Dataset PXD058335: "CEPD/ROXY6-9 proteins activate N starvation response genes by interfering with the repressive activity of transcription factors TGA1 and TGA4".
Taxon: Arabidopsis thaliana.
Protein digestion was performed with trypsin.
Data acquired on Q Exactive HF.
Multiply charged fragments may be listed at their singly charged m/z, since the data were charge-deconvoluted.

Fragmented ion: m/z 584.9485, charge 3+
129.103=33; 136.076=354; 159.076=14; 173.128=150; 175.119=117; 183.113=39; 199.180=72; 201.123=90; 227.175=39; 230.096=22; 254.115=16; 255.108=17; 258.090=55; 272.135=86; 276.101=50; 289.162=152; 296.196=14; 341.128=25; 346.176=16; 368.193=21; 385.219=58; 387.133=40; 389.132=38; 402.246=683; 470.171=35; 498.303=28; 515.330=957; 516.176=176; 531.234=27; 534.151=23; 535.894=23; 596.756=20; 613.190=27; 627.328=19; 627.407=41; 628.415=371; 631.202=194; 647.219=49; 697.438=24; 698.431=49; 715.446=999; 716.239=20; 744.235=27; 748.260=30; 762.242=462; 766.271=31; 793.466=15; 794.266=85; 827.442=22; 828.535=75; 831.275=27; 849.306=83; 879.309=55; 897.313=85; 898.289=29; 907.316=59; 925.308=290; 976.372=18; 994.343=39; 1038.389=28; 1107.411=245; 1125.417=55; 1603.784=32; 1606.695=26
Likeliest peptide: (+27.99)-MPC(+57.02)TEDYLSLILNR
Estimated probability: 0.65
Other possibilities: MPC(+57.02)T(+27.99)EDYLSLILNR (confidence 0.25)
Too few site-determining ions to place the modification firmly.
Neutral mass: 1751.824 Da
Peak annotations (first sequence):
129.103=33 n/a; 136.076=354 imm Y; 159.076=14 n/a; 173.128=150 int(LS-CO); 175.119=117 y1; 183.113=39 int(LS-H2O); 199.180=72 int(LI-CO); 201.123=90 int(LS); 227.175=39 int(LI); 230.096=22 int(PC(+57.02)-CO); 254.115=16 n/a; 255.108=17 n/a; 258.090=55 int(PC(+57.02)); 272.135=86 y2-NH3; 276.101=50 n/a; 289.162=152 y2; 296.196=14 n/a; 341.128=25 n/a; 346.176=16 n/a; 368.193=21 n/a; 385.219=58 y3-NH3; 387.133=40 n/a; 389.132=38 a3; 402.246=683 y3; 470.171=35 n/a; 498.303=28 y4-NH3; 515.330=957 y4; 516.176=176 n/a; 531.234=27 n/a; 534.151=23 n/a; 535.894=23 n/a; 596.756=20 n/a; 613.190=27 n/a; 627.328=19 n/a; 627.407=41 n/a; 628.415=371 y5; 631.202=194 n/a; 647.219=49 b5; 697.438=24 y6-H2O; 698.431=49 n/a; 715.446=999 y6; 716.239=20 n/a; 744.235=27 b6-H2O; 748.260=30 n/a; 762.242=462 b6; 766.271=31 int(PC(+57.02)TEDY); 793.466=15 n/a; 794.266=85 n/a; 827.442=22 n/a; 828.535=75 y7; 831.275=27 n/a; 849.306=83 n/a; 879.309=55 n/a; 897.313=85 a7; 898.289=29 n/a; 907.316=59 n/a; 925.308=290 b7; 976.372=18 n/a; 994.343=39 n/a; 1038.389=28 b8; 1107.411=245 b9-H2O; 1125.417=55 b9; 1603.784=32 n/a; 1606.695=26 n/a